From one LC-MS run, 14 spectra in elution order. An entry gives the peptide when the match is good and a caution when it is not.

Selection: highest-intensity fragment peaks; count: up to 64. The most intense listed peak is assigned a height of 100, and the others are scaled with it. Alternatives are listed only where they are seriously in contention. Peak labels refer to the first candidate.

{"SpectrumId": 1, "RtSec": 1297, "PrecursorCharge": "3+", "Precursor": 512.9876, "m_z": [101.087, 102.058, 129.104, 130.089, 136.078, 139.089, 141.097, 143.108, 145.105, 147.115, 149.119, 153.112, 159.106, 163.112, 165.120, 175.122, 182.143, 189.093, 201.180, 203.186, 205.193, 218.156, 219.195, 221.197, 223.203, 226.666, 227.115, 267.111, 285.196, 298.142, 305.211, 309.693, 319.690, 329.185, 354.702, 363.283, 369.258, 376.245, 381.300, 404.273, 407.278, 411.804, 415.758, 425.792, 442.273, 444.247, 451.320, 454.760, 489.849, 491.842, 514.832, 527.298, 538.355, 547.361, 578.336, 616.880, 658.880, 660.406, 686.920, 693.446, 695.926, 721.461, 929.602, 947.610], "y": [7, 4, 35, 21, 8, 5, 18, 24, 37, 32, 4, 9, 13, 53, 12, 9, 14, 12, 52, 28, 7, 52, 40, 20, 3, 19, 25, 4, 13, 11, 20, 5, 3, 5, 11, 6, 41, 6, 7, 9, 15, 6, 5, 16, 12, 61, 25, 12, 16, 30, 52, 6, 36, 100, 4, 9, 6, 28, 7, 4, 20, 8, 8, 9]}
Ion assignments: -
Proposed peptide: not identified
Observed mass: 1535.941 Da

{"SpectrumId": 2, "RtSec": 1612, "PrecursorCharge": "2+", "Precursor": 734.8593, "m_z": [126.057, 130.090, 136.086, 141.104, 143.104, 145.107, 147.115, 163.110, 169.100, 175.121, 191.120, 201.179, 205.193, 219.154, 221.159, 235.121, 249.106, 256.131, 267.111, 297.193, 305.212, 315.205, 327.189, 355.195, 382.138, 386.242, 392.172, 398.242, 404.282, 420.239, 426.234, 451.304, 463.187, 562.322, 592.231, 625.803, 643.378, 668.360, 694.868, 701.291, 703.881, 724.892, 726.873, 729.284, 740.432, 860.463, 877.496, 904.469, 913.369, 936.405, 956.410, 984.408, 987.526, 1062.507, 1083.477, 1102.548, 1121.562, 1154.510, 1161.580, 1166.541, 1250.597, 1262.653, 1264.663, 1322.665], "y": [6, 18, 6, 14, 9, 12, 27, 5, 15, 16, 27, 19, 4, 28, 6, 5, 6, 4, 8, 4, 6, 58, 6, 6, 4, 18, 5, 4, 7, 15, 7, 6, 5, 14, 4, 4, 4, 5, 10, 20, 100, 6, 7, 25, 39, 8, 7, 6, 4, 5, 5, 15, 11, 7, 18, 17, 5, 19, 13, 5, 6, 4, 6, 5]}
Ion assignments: -
Proposed peptide: no confident match
Observed mass: 1467.704 Da

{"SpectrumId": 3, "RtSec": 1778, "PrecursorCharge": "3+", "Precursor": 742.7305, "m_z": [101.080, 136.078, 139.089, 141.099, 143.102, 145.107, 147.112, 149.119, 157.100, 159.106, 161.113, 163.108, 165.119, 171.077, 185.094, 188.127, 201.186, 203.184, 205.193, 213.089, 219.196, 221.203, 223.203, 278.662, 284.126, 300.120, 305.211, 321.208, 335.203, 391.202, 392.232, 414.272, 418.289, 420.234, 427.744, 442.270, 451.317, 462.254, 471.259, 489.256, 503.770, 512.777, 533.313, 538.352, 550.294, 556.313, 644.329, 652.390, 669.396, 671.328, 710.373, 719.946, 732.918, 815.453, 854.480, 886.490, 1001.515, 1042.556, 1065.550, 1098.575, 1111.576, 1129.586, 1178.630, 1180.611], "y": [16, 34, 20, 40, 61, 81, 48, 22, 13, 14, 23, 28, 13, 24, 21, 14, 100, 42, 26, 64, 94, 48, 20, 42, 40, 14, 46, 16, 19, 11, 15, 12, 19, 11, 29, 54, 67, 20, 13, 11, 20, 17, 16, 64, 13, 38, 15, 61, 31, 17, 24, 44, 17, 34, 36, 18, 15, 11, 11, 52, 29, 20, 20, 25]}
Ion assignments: -
Proposed peptide: unassigned
Observed mass: 2225.170 Da

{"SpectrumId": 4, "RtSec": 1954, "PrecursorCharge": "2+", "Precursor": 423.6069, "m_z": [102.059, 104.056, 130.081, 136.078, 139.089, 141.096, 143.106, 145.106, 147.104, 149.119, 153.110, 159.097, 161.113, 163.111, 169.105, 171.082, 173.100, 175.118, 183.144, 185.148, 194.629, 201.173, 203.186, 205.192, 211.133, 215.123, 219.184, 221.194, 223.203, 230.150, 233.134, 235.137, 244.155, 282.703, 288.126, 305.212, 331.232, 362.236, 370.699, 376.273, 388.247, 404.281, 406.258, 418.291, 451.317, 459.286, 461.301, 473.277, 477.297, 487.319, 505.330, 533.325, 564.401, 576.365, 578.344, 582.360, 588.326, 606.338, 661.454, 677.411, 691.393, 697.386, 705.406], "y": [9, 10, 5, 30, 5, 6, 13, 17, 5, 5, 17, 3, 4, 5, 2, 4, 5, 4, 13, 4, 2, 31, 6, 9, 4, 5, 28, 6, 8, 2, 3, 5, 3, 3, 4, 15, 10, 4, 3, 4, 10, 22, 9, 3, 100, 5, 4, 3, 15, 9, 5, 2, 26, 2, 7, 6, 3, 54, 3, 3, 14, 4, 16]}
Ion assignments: -
Proposed peptide: not identified
Observed mass: 845.199 Da

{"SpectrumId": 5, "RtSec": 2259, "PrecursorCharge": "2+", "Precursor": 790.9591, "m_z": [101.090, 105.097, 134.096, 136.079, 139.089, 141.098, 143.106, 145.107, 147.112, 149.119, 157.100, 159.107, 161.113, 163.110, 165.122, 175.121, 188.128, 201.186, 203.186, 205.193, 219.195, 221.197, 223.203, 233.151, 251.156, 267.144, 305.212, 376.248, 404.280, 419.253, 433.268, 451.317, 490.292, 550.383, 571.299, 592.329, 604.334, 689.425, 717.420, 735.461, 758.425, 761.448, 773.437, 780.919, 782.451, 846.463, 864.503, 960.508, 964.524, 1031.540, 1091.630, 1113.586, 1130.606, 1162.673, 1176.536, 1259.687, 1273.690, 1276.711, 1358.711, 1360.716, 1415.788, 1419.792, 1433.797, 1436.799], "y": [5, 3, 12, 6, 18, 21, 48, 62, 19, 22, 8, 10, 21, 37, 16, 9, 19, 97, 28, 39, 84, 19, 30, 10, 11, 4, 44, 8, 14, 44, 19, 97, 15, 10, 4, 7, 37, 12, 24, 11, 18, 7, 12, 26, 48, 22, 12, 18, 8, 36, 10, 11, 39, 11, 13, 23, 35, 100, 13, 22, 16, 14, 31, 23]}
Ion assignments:
mz,ion
451.32,y1
1091.63,y6
376.25,b1
490.29,b2
604.33,b3
717.42,b4
864.50,b5
1130.61,b7
846.46,b5-H2O
689.43,a4
782.45,precursor-NH3 2+
305.21,cleaved tag
Proposed peptide: [+304.2054]-ANNIFEHK[+304.2054] - 0.60
Observed mass: 1579.904 Da

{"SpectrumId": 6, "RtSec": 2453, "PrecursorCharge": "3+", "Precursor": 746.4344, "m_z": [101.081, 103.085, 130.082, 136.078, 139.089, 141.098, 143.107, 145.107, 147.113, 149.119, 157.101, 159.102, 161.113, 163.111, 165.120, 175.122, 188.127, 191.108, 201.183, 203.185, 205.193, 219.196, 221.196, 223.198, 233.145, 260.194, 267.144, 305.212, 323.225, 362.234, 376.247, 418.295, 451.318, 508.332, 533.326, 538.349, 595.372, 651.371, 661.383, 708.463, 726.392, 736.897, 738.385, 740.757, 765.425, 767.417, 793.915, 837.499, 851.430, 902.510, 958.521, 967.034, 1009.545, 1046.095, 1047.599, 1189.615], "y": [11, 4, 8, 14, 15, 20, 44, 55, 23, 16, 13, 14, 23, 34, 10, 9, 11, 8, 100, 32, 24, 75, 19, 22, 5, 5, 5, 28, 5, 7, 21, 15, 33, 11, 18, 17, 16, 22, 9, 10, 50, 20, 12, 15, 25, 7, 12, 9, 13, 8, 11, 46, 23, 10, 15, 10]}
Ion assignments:
mz,ion
451.32,y1
595.37,y3
837.50,y5
362.23,b1
651.37,b6 2+
765.43,b8 2+
740.76,precursor-NH3 3+
305.21,cleaved tag
Proposed peptide: [+304.2054]-GTYK[+304.2054]ENVEISGK[+304.2054] - 0.90
Mass error: -0.8 ppm | Share of listed intensity explained: 14% | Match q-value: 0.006 | Observed mass: 2236.281 Da | Residues the ladder does not order: T2-N6, S10-G11

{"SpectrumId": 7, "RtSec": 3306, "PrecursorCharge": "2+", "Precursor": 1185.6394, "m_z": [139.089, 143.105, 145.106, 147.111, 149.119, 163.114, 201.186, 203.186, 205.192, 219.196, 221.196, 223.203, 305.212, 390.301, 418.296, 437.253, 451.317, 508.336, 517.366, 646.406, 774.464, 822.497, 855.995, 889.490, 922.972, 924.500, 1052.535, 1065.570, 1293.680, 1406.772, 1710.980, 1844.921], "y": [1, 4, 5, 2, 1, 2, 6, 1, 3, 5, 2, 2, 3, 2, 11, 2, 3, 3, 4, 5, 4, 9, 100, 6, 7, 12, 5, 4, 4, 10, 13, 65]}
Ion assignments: -
Proposed peptide: no confident match
Observed mass: 2369.264 Da

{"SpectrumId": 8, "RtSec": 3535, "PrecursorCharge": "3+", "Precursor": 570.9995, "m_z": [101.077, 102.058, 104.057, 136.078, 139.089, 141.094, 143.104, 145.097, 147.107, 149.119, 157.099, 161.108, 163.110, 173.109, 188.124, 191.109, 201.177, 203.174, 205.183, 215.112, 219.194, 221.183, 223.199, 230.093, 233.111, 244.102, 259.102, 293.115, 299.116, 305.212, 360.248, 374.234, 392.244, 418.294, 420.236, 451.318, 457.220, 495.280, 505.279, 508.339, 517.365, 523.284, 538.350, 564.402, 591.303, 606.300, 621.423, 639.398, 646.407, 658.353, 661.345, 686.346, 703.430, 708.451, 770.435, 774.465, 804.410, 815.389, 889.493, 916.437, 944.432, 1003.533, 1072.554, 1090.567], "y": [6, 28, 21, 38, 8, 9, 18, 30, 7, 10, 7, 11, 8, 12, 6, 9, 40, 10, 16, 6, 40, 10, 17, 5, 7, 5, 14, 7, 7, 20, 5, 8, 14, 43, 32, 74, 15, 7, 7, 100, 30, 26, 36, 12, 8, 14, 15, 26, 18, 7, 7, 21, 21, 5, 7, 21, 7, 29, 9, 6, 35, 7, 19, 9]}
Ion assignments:
mz,ion
451.32,y1
564.40,y2
621.42,y3
708.45,y4
420.24,b1
646.41,b3
889.49,b5
1003.53,b6
1090.57,b7
1072.55,b7-H2O
392.24,a1
305.21,cleaved tag
Proposed peptide: [+304.2054]-DLINENSGLK[+304.2054] - 0.95
Mass error: -0.4 ppm | Share of listed intensity explained: 21% | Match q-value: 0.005 | Observed mass: 1709.977 Da | Residues the ladder does not order: N4-E5
Probably co-isolated: [+304.2054]-SMYEEMTSK[+304.2054], 3+, precursor 571.96. Ions: b2 523.28, y2 538.35, y3 639.40, b3 686.35, y4 770.44, b4 815.39, b5 944.43

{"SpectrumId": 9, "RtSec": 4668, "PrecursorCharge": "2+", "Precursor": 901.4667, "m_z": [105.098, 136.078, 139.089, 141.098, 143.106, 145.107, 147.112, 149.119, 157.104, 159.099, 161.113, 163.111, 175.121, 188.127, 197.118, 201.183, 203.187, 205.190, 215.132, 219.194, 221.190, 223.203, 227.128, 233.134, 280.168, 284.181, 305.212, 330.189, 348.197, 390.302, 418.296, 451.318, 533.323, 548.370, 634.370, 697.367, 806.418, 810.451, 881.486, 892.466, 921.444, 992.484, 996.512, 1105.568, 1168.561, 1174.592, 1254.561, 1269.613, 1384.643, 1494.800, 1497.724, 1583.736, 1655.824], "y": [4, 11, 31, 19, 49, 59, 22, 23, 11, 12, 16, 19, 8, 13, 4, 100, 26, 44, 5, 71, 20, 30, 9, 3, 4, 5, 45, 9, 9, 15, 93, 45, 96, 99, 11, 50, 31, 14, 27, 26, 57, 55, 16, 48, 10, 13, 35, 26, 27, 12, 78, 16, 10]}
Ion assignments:
mz,ion
451.32,y1
1168.56,y8
1269.61,y9
1384.64,y10
418.30,b1
533.32,b2
634.37,b3
806.42,b5
390.30,a1
892.47,precursor-H2O 2+
305.21,cleaved tag
Proposed peptide: [+304.2054]-LDTGDSNSQEK[+304.2054] - 0.60
Observed mass: 1800.919 Da

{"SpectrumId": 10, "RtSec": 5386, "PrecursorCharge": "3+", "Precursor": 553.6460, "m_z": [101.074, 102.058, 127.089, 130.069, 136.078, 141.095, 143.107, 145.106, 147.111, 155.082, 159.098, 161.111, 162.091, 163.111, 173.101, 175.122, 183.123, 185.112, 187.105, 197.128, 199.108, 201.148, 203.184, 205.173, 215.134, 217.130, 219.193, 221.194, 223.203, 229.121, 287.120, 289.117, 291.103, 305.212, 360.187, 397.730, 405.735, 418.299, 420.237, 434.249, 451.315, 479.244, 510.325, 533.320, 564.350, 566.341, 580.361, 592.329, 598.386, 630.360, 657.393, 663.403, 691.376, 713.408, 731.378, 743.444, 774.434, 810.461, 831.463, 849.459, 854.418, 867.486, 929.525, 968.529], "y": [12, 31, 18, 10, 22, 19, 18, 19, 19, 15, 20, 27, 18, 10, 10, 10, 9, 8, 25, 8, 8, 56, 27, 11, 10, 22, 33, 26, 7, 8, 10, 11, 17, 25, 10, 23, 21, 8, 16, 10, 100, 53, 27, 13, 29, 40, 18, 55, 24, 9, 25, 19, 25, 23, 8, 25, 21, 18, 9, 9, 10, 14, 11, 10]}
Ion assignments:
mz,ion
451.32,y1
580.36,y2
810.46,y4
405.74,y4 2+
867.49,y5
434.25,y5 2+
968.53,y6
691.38,b4
849.46,b6
774.43,b5-H2O
831.46,b6-H2O
305.21,cleaved tag
Proposed peptide: [+304.2054]-TIGDTGVMEK[+304.2054] - 0.60
Observed mass: 1657.916 Da

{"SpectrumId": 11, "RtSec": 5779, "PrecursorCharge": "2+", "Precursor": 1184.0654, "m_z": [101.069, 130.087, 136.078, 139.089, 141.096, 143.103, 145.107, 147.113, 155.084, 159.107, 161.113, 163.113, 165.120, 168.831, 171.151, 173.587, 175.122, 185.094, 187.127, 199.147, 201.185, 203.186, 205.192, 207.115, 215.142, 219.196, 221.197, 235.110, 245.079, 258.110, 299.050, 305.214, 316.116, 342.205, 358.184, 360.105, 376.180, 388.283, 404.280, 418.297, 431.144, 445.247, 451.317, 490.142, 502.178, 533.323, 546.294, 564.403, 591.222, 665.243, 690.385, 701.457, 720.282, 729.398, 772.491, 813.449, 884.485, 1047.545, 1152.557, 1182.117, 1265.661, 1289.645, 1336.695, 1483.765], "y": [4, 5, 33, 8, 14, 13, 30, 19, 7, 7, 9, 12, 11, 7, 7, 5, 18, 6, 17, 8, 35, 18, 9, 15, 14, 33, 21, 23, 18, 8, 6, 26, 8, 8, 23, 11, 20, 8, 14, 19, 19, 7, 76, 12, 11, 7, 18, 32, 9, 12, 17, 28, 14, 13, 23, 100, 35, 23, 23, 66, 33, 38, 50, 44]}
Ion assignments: -
Proposed peptide: none found
Observed mass: 2366.116 Da

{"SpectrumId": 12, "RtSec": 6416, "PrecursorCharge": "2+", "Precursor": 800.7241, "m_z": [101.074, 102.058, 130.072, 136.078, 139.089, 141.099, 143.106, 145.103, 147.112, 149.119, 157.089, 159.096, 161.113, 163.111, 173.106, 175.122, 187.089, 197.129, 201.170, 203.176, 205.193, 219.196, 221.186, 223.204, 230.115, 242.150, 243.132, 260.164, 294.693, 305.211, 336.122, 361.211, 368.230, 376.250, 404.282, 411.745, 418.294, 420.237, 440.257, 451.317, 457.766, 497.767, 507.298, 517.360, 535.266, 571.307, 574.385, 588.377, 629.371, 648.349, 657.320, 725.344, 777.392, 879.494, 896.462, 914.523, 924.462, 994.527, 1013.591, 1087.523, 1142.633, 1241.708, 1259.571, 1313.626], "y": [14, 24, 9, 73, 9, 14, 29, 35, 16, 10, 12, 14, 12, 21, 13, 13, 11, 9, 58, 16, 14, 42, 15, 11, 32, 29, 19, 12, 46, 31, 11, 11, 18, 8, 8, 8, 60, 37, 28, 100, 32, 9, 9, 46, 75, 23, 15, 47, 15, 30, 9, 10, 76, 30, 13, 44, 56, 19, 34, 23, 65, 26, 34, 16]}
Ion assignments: -
Proposed peptide: unassigned
Observed mass: 1599.434 Da

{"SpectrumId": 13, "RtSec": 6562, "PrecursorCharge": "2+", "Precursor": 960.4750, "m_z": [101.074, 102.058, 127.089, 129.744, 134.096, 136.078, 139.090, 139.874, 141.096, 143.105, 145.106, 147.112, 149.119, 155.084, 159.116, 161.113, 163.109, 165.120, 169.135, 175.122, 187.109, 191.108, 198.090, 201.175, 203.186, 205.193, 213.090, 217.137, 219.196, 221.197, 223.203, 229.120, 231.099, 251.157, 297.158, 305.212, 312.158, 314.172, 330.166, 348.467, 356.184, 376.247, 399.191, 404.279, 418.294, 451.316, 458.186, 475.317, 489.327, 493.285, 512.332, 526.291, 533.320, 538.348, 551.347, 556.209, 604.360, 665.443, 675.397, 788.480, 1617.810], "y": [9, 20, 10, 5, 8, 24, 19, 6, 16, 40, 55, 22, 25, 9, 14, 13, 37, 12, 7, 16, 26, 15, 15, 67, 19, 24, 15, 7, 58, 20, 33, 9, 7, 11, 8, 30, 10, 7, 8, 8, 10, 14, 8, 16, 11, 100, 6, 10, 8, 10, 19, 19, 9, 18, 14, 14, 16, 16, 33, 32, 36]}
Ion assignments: -
Proposed peptide: not identified
Observed mass: 1918.935 Da

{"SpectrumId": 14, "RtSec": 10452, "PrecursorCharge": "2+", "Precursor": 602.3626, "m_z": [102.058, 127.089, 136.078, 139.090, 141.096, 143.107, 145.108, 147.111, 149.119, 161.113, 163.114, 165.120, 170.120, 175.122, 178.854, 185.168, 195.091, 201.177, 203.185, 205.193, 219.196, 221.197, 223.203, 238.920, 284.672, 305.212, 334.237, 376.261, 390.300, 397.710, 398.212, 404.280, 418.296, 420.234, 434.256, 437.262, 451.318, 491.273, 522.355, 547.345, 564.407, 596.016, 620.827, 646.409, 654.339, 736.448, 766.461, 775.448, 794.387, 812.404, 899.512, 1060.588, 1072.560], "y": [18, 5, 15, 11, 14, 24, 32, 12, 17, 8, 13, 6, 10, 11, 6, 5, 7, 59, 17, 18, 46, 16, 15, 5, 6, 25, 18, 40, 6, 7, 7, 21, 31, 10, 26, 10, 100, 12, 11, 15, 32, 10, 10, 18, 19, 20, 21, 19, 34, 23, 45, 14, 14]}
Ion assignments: -
Proposed peptide: unidentified
Observed mass: 1202.711 Da

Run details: Species listed for the study: Lupinus albus and Lupinus mutabilis. The study asks how sugar starvation and asparagine feeding change the proteome of lupin embryonic axes, with a focus on lipid breakdown, peroxisomes and autophagy. Embryonic axes of white lupin and Andean lupin were isolated from imbibed seeds and cultured for 96 h in the dark on Heller medium with or without 60 mM sucrose, each with or without 35 mM asparagine. Proteins were compared by multiplexed iTRAQ labelling in three independent experiments. Axes ground in liquid nitrogen, Tris buffer extraction, TCA/acetone precipitation, FASP digestion, iTRAQ 8plex labelling, pooled, high-pH reversed-phase fractionation (25 fractions), LC-MS/MS on Q Exactive. Sample conditions: material: embryonic axes; time: 96 h in vitro culture; medium: Heller medium. Protein cleavage by trypsin. Instrument used: Q Exactive.